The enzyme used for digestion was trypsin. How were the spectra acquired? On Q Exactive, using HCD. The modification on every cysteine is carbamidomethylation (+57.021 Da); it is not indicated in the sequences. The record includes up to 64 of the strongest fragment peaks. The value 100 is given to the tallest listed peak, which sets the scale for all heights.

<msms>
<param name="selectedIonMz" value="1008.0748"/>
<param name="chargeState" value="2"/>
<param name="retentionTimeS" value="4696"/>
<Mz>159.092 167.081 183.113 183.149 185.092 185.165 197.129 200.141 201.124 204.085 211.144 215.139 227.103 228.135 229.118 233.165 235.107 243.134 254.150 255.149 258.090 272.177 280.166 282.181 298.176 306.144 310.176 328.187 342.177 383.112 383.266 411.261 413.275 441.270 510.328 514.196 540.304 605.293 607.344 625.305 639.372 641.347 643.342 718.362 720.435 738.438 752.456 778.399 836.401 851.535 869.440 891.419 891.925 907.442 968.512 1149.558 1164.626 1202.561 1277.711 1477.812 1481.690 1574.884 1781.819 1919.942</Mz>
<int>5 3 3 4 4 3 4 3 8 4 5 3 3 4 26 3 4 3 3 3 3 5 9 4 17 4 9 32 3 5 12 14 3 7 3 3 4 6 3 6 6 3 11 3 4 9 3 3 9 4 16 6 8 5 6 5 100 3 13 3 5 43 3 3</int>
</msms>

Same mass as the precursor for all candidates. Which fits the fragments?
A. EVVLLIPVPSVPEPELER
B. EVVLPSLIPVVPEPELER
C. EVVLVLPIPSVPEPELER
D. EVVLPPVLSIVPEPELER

B: EVVLPSLIPVVPEPELER.

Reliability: 99%
Ions assigned: 1164.626 -> y10; 1574.884 -> y14; 328.187 -> b3; 229.118 -> b2; 298.176 -> internal-LPS; 869.440 -> y7; 411.261 -> internal-LPSL; 1277.711 -> y11; 643.342 -> y5; 738.438 -> b7; 310.176 -> b3-H2O; 280.166 -> internal-LPS-H2O; 201.124 -> a2; 441.270 -> b4; 968.512 -> y8; 211.144 -> internal-LP; 197.129 -> internal-PV; 183.149 -> internal-LP-CO; 185.092 -> internal-PS; 720.435 -> b7-H2O; 851.535 -> b8; 215.139 -> internal-EL-CO; 167.081 -> internal-PS-H2O; 227.103 -> internal-PE; 1477.812 -> y13; 243.134 -> internal-EL; 607.344 -> b6-H2O; 413.275 -> a4